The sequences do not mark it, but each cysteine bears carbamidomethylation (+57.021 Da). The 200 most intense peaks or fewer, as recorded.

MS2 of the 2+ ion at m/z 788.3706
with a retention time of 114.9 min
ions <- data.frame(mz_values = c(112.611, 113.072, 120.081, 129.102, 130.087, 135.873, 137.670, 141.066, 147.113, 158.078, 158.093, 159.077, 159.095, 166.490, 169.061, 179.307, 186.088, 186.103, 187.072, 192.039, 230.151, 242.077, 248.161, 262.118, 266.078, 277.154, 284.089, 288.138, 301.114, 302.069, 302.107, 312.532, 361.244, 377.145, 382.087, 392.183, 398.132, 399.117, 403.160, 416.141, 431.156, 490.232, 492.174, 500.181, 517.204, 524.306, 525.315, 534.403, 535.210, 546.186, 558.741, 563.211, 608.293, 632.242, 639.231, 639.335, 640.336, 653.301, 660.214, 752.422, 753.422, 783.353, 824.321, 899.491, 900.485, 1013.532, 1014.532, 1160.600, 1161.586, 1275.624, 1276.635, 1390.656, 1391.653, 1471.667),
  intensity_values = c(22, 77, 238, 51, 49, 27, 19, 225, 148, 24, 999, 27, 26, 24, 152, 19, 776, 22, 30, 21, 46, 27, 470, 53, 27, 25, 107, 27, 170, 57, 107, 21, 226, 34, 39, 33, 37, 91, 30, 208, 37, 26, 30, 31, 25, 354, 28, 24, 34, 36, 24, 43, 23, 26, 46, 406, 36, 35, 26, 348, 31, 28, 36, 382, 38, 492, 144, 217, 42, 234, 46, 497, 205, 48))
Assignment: NADDFNFLDYITK (99%)
Mods: none | Chemical formula: C72H102N16O24 | Calculated mass: 1574.7253 Da | Error: +0.9 ppm | Explained intensity: 85% | Bonds covered: 11 of 12 | Protein: Integral membrane protein (BSQ49_11130, A0A3S6QSG4) | Observed mass: 1574.727 Da
Peak identities:
120.081: Imm-F
129.102: y1-H2O
130.087: y1-NH3
147.113: y1
158.093: a2
159.077: int AD-CO
159.095: a2 M+1
169.061: b2-NH3
186.088: b2
187.072: int AD
230.151: y2-H2O
248.161: y2
262.118: int FN
277.154: int YI
284.089: b3-NH3
301.114: b3
361.244: y3
377.145: int DFN
392.183: int LDY
398.132: b4-H2O
399.117: b4-NH3
416.141: b4
490.232: int NFLD
492.174: int DDFN
524.306: y4
546.186: b5-NH3
563.211: b5
639.335: y5
640.336: y5 M+1
752.422: y6
753.422: y6 M+1
824.321: b7
899.491: y7
1013.532: y8
1014.532: y8 M+1
1160.600: y9
1275.624: y10
1276.635: y10 M+1
1390.656: y11
1391.653: y11 M+1

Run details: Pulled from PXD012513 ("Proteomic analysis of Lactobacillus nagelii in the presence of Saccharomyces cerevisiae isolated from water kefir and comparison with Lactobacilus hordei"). Experimental condition: organism: Liquorilactobacillus hordei; strain: TMW 1.1822; material: whole culture cells; treatment: none (single culture); time: 10 hour; medium: water kefir medium. Digested with trypsin. Fragmentation was carried out by HCD, with Q Exactive HF as the instrument.